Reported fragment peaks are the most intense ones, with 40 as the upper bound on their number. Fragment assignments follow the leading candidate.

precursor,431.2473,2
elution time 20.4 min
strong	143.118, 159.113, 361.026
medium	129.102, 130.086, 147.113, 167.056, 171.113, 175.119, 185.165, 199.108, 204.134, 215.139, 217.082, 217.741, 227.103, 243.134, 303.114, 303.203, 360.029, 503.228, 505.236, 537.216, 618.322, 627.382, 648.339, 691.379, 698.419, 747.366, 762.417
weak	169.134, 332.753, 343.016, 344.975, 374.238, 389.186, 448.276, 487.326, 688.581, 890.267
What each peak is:
y1-H2O 129.102
y1-NH3 130.086
a2 143.118
y1 147.113
b2 171.113
y2 204.134
y3 303.203
y4 374.238
int AGM[+15.9949]L 389.186
y5 487.326
y7-CH4SO 627.382
y7 691.379
y8-CH4SO 698.419
y8 762.417
Candidate sequences:
#1 VAGM[+15.9949]LAVGK, confident
PTMs: oxidation on M4; Formula: C37H68N10O11S; Mass error: +1.2 ppm; Intensity explained: 36%; Backbone bonds with an ion: 7 of 8; Neutral mass: 860.480 Da

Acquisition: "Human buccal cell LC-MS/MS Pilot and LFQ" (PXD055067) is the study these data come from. The specimen is from Homo sapiens. Conditions of this sample: material: buccal epithelial cells; clinical group: healthy control. Protease used: trypsin. Acquisition details: instrument Q Exactive HF-X, fragmentation HCD.